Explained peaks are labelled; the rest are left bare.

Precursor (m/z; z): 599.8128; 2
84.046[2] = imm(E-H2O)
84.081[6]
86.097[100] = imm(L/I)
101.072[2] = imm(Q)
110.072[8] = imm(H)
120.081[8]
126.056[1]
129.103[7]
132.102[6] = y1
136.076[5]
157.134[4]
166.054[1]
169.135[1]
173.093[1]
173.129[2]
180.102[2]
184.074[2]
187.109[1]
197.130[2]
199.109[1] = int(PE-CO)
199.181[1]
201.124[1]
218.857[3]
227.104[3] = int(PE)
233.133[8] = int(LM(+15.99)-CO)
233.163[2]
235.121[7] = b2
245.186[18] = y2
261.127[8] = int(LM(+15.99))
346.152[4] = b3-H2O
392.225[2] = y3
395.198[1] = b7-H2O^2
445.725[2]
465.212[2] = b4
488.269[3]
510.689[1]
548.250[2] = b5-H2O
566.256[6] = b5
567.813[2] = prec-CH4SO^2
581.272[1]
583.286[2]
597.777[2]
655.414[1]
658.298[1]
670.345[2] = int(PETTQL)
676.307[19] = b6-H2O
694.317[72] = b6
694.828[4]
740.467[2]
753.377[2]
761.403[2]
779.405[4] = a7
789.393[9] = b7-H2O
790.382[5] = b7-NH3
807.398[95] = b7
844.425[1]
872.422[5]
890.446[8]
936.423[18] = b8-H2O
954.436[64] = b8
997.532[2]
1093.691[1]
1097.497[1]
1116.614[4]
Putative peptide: HPETTQLM(+15.99)IL (99%)
Calculated mass: 1197.6064 Da
Error: +3.9 ppm
Explained intensity: 83%
From protein: RNA-binding protein FXR1 (FXR1, P51114)
Organism: Homo sapiens
Precursor neutral mass: 1197.611 Da
Residues whose order the peaks leave open: H1-P2, E3-T4

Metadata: Organism(s): Homo sapiens. Data were acquired on peptides that had not been treated with a protease. MS used: orbitrap.